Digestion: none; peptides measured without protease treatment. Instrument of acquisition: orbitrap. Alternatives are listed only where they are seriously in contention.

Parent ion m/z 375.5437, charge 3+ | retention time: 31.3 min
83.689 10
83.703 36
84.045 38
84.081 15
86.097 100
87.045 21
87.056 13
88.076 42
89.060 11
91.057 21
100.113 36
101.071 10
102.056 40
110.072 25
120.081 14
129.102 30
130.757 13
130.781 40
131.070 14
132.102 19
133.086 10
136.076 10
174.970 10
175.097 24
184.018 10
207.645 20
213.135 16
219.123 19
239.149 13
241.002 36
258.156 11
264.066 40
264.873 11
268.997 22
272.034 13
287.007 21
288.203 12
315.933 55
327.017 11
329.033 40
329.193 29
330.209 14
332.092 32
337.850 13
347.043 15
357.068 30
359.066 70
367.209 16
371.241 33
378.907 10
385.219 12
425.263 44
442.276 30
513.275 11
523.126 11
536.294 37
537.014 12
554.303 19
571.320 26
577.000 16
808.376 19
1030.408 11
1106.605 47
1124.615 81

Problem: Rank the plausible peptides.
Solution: TRALEEHRL
Certainty: 99%

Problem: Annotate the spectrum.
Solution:
  84.045 E-H2O immonium
  86.097 L/I immonium
  102.056 E immonium
  110.072 H immonium
  132.102 y1
  213.135 y3++
  258.156 b2
  288.203 y2
  329.193 b3
  425.263 y3
  442.276 b4
  536.294 y4-H2O
  554.303 y4
  571.320 b5
  1124.615 parent

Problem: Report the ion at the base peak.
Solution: m/z 86.097: L/I immonium, the immonium ion of leucine or isoleucine.

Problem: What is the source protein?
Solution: Translation initiation factor eIF2B subunit epsilon (EIF2B5, Q13144), residues 162 to 170.

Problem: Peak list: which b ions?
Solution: b2, b3, b4 and b5.